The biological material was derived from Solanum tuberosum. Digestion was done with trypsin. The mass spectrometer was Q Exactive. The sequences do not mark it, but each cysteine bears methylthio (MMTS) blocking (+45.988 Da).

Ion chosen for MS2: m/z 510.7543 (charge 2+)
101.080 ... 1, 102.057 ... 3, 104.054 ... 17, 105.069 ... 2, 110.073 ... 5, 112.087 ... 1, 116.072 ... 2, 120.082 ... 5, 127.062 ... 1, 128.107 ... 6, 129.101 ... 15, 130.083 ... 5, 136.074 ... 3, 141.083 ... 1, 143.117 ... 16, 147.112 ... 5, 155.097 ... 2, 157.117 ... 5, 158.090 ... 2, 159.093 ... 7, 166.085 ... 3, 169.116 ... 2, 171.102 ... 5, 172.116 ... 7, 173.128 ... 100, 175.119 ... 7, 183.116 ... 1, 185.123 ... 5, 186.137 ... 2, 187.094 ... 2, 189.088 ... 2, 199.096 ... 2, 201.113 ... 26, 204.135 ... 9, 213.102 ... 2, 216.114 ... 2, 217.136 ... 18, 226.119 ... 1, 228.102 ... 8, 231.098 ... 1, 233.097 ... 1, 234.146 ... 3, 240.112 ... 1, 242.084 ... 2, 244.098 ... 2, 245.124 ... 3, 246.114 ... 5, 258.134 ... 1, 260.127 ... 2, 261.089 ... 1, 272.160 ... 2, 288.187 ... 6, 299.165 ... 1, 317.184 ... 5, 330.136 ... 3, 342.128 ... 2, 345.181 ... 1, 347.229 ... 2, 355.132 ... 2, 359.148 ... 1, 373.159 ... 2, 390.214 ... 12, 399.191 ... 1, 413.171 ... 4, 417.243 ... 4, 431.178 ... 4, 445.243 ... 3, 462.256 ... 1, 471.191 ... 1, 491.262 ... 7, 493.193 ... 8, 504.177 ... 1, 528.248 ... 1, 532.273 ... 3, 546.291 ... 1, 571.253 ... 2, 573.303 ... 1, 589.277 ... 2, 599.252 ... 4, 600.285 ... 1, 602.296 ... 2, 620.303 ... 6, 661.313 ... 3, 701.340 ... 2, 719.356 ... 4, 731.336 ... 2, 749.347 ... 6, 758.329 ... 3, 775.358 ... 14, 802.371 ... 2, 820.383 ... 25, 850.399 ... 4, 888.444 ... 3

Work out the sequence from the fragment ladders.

The neutral mass is 1019.494 Da for the 2+ precursor at m/z 510.7543.

From the C-terminus, the y series, with water plus one proton (19.018) as its origin:
y1 147.112: +128.094 = K
y2 204.135: +57.023 = G
y3 390.214: +186.079 = W
y4 491.262: +101.048 = T
y5 620.303: +129.041 = E
y6 749.347: +129.044 = E
y7 820.383: +71.036 = A
The gap from the last y ion to the whole peptide (MH+) is 200.12, which corresponds to a gap (could be L/I + S, or T + V, in either order)

Together the steps give (200.12 Da)AEETWGK, with each open stretch written as its mass.

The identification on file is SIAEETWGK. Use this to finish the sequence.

SI weighs 200.116, for the gap of 200.12.
Peptide mass: 1019.492 Da (calculated).

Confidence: 99%
Assignments:
- y(1)-H2O, 129.101
- y(1), 147.112
- imm(W), 159.093
- a(2), 173.128
- b(2)-H2O, 183.116
- y(2), 204.135
- b(3), 272.160
- y(3), 390.214
- int(AEET), 431.178
- y(4), 491.262
- y(5)-H2O, 602.296
- y(5), 620.303
- y(6)-H2O, 731.336
- y(6), 749.347
- y(7)-H2O, 802.371
- y(7), 820.383